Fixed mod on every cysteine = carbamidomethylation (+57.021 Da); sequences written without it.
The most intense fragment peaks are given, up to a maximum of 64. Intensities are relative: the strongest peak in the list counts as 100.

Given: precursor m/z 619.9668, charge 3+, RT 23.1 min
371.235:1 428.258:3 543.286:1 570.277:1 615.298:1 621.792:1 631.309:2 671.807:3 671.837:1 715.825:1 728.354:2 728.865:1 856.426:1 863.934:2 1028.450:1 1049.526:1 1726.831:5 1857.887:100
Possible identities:
* MGTLIDRFDEHDGPVR | 99%
Calculated mass: 1856.8839 Da
Precursor mass error: -2.9 ppm
Explained intensity: 94%
Backbone bonds with an ion: 8 of 15
Residues whose order the peaks leave open: G2-L4, R7-D9, E10-H11, P14-R16
Fragment annotation: 371.235 y3 | 428.258 y4 | 543.286 y5 | 631.309 b6 | 671.807 y11^2 | 715.825 b12^2 | 728.354 y12^2 | 863.934 y15^2 | 1049.526 b9 | 1726.831 y15 | 1857.887 precursor

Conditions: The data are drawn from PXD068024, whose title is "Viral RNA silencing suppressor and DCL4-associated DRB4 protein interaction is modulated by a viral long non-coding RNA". Material from Nicotiana benthamiana was analysed. Recorded for this sample: material: leaf; treatment: TurboID-EYFP-p14 (bait); extract: streptavidin enrichment of biotinylated proteins; dose: 200 µM biotin; time: 40 h post-infiltration plus 6 h biotin; method: timsTOF Pro 2, DDA. Proteins were cut into peptides with trypsin.